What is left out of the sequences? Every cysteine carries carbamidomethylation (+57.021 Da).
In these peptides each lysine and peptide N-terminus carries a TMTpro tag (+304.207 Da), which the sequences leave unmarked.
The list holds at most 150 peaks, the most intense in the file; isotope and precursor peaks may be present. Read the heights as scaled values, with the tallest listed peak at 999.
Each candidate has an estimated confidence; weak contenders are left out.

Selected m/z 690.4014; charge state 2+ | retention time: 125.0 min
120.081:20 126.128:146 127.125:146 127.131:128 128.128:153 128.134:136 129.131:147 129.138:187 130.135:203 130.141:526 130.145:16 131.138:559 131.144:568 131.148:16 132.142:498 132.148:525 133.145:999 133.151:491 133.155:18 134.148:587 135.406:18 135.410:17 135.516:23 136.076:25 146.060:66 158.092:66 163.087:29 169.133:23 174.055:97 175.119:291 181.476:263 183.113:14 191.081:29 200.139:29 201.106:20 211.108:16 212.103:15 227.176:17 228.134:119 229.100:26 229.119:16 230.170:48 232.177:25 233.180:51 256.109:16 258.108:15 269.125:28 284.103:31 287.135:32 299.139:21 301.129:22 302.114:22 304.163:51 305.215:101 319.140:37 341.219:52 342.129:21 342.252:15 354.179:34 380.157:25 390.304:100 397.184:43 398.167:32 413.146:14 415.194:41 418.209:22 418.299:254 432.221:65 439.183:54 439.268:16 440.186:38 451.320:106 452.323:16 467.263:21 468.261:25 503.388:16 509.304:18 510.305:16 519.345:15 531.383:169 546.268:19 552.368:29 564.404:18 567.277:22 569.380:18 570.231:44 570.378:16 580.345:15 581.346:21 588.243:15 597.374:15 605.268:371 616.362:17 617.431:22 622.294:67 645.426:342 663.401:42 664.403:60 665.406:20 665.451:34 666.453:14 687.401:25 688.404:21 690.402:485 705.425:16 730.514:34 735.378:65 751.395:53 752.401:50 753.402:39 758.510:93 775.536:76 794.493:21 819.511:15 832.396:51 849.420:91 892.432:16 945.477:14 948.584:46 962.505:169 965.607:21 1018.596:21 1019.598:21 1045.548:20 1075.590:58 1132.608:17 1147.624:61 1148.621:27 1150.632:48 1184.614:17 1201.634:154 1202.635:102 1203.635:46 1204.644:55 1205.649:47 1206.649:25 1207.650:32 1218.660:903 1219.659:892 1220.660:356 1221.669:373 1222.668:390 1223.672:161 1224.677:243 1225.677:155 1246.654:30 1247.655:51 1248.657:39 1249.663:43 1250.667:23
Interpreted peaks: 175.119 [y1 +R]; 304.163 [y2 +E]; 432.221 [y3 +Q]; 622.294 [y4 +W[Trp->Kynurenin]]; 735.378 [y5 +I]; 849.420 [y6 +N]; 962.505 [y7 +L]; 418.299 [b1 +L]; 531.383 [b2 +L]; 645.426 [b3 +N]; 758.510 [b4 +I]; 948.584 [b5 +W[Trp->Kynurenin]]; 158.092 [y1-NH3]; 287.135 [y2-NH3]; 415.194 [y3-NH3]; 605.268 [y4-NH3]; 832.396 [y6-NH3]; 945.477 [y7-NH3]; 390.304 [a1]; 503.388 [a2]; 617.431 [a3]; 730.514 [a4]; 690.402 [prec++]; 341.219 [int. LNI]; 418.209 [int. NIW[Trp->Kynurenin]]; 546.268 [int. NIW[Trp->Kynurenin]Q]; 305.215 [cleaved tag]; 126.128 [tag reporter]; 127.125 [tag reporter]; 127.131 [tag reporter]; 128.128 [tag reporter]; 128.134 [tag reporter]; 129.131 [tag reporter]; 129.138 [tag reporter]; 130.135 [tag reporter]; 130.141 [tag reporter]; 130.145 [tag reporter]; 131.138 [tag reporter]; 131.144 [tag reporter]; 131.148 [tag reporter]; 132.142 [tag reporter]; 132.148 [tag reporter]; 133.145 [tag reporter]; 133.151 [tag reporter]; 133.155 [tag reporter]; 134.148 [tag reporter]
Matches:
#1 LLNIW[Trp->Kynurenin]QER: probable
Calculated mass: 1378.7893 Da
Precursor mass error: -0.8 ppm
Bonds covered: 7 of 7
Residues whose order the peaks leave open: none

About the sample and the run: The study covers Homo sapiens and Mus musculus. The sample: run type: fraction series; material: hippocampus; tmt channels: wild type and Crbn knockout mice (4 each); fraction: 7. Protease: trypsin. For these measurements the instrument was Orbitrap Eclipse and fragmentation was done by HCD.